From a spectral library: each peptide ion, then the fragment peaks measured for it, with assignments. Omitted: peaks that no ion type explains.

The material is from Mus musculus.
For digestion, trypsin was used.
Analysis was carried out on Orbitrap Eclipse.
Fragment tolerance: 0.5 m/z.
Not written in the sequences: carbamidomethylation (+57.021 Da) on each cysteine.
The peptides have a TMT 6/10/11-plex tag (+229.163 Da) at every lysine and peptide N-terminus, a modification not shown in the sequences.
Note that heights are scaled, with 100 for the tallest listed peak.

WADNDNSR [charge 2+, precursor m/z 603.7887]
245.1;10% (y2-NH3)
262.1;13% (y2)
358.2;7% (y3-H2O)
359.1;19% (y3-NH3)
376.2;100% (y3)
377.1;5% (y3 M+1)
388.3;18% (a1)
416.3;38% (b1)
459.3;7% (a2)
487.3;25% (b2)
491.2;5% (y4)
595.0;28% (parent-H2O++)
703.3;5% (y6-NH3)
716.5;21% (b4)
720.3;10% (y6)
774.3;5% (y7-NH3)
791.3;36% (y7)
831.5;83% (b5)
917.4;6% (a6)
945.3;16% (b6)
1032.4;24% (b7)
Est. probability: 0.99